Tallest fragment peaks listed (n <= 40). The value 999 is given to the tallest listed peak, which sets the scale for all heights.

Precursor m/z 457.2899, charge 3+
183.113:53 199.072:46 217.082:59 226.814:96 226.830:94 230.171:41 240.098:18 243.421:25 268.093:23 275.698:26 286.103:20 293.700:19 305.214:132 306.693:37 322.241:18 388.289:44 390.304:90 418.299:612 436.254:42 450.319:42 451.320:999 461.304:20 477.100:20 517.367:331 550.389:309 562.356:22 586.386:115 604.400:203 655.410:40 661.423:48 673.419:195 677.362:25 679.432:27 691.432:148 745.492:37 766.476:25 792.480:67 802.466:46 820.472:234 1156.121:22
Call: (tmtpro)-LVSSEVK(tmtpro)
Confidence: 99%
Elemental formula: C49[13C]14H110N10[15N]4O18 | Mass error: +0.4 ppm | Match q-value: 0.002
Annotation:
199.07 → SE-H2O internal
217.08 → SE internal
275.70 → y2 2+
305.21 → whole tag
390.30 → a1
418.30 → b1
451.32 → y1
517.37 → b2
550.39 → y2
586.39 → b3-H2O
604.40 → b3
661.42 → y3-H2O
673.42 → b4-H2O
679.43 → y3
691.43 → b4
792.48 → a5
802.47 → b5-H2O
820.47 → b5

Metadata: Proteins were proteolysed with trypsin. Recorded on Orbitrap Fusion Lumos.